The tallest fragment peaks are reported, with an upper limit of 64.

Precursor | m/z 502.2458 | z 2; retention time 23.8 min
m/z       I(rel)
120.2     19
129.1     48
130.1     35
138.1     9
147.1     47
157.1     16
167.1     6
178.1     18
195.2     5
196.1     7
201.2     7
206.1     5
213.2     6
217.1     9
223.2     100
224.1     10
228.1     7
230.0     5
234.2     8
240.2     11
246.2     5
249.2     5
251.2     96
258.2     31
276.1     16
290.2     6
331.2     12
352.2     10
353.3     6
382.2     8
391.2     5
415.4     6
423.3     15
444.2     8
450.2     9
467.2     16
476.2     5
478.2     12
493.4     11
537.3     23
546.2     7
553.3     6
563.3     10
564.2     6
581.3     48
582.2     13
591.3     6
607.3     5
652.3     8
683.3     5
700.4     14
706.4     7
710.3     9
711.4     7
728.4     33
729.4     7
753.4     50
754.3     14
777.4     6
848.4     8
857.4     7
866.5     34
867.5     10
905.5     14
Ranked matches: {"HLTDNFEK": "confident, 99%"}
Modified residues: none | Chemical formula: C44H66N12O15 | Calculated monoisotopic mass: 1002.4771 Da | Mass error: -0.0 ppm | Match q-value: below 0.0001 | Protein's organism: Mycolicibacterium smegmatis | Order taken from the database: none
Fragment ions:
223.2  a2
251.2  b2
753.4  y6
129.1  y1-H2O
581.3  b5
147.1  y1
866.5  y7
728.4  b6
258.2  y2-H2O
537.3  y4
120.2  imm(F)
276.1  y2
467.2  b4
423.3  y3
700.4  a6
754.3  y6 13C
582.2  b5 13C
493.4  precursor-H2O^2+
867.5  y7 13C
563.3  b5-H2O
352.2  b3
710.3  b6-H2O
848.4  y7-H2O
234.2  b4^2+ or b2-NH3
652.3  y5
857.4  b7
729.4  b6 13C
553.3  a5

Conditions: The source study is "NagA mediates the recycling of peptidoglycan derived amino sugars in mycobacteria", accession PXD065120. The sample was taken from Mycolicibacterium smegmatis. Conditions of this sample: material: whole cells; medium: Middlebrook 7H9; time: mid-exponential phase (OD600 0.8); genotype: nagA deletion mutant. For digestion, trypsin was used. The instrument used was Orbitrap Fusion. MS2 resolution: low (0.5 m/z tolerance).